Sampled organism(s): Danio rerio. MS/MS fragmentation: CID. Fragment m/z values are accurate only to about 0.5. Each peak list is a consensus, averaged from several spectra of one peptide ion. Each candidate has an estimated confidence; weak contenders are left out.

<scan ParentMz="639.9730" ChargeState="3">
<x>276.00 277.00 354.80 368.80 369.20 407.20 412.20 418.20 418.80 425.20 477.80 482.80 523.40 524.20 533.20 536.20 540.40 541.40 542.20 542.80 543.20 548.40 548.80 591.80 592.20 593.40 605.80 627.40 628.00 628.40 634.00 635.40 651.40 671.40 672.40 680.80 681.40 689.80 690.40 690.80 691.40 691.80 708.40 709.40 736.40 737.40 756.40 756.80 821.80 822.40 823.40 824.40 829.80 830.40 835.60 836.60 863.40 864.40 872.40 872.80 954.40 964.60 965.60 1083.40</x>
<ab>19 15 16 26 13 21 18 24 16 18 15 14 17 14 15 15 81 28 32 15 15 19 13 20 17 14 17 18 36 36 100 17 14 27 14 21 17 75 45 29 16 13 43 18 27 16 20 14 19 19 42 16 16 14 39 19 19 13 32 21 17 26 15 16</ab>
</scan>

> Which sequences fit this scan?
IQVAQPVVEMDGDEMTR
Posterior probability: 0.99

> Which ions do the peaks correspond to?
[(634.00, "parent-18^3"), (540.40, "b5"), (689.80, "y12^2"), (708.40, "y6"), (823.40, "y7"), (835.60, "b8"), (872.40, "b16^2"), (542.20, "y9^2"), (541.40, "b5 M+1"), (736.40, "b7"), (964.60, "b9"), (407.20, "y3"), (756.40, "b14^2"), (591.80, "y10^2"), (548.40, "b10^2"), (836.60, "b8 M+1"), (709.40, "y6 M+1"), (412.20, "y7^2 or b4"), (954.40, "y8"), (605.80, "b11^2"), (824.40, "y7 M+1"), (354.80, "y6^2"), (737.40, "b7 M+1"), (1083.40, "y9"), (965.60, "b9 M+1"), (477.80, "y8^2"), (536.20, "y4"), (482.80, "b9^2"), (651.40, "y5")]

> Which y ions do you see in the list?
y3, y4, y5, y6, y7, y8, y9, y10 and y12.